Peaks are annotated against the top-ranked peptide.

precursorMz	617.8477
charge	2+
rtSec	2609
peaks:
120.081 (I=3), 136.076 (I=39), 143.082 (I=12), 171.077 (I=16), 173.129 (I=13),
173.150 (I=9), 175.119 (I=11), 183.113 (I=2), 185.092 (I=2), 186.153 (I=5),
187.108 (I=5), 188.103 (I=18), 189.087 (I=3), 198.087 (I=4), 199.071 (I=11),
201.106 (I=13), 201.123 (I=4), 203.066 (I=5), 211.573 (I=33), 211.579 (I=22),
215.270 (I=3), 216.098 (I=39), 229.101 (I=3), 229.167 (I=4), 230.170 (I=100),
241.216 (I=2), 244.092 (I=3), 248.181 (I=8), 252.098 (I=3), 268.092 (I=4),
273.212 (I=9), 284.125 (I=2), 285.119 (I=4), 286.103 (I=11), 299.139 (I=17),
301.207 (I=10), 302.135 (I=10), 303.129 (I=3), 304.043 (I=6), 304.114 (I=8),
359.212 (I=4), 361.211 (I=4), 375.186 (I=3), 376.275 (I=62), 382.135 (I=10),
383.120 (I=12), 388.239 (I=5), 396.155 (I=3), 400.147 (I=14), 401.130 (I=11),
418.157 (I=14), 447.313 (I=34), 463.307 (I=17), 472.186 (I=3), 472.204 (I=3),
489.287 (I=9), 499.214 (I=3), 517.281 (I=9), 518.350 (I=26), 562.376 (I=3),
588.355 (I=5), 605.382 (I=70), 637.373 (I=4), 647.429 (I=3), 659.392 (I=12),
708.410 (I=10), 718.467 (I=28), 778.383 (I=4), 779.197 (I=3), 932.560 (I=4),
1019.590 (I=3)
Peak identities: 376.275 [y(1)], 447.313 [y(2)], 518.350 [y(3)], 605.382 [y(4)], 718.467 [y(5)], 932.560 [y(7)], 1019.590 [y(8)], 216.098 [b(2)], 303.129 [b(3)], 418.157 [b(4)], 588.355 [y(4)-NH3], 198.087 [b(2)-H2O], 199.071 [b(2)-NH3], 285.119 [b(3)-H2O], 286.103 [b(3)-NH3], 400.147 [b(4)-H2O], 401.130 [b(4)-NH3], 499.214 [b(5)-H2O], 188.103 [a(2)], 143.082 [internal-AA], 171.077 [internal-TS-H2O], 173.129 [internal-IS-CO], 183.113 [internal-IS-H2O], 189.087 [internal-TS], 201.123 [internal-IS], 203.066 [internal-SD], 284.125 [internal-SDV-H2O], 302.135 [internal-SDV], 304.114 [internal-TSD], 230.170 [intact tag]
Interpretation: NTSDVISAAK(+229.16) - 99%
Molecular formula: C49[13C]4H92N13[15N]O19
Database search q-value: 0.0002
Source protein: Catenin alpha-1 (Ctnna1, P26231)
Location: 738-747
Measured neutral mass: 1233.681 Da
Stretches of unproven order: N1-T2

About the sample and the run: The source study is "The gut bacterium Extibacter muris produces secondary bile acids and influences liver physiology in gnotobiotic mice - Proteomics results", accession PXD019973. The sample under study is from Mus musculus. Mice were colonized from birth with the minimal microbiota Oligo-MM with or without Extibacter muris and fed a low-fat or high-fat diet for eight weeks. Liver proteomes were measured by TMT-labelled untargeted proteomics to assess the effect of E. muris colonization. Recorded for this sample: material: liver. Protease for the digest: trypsin. Data acquired on Q Exactive HF.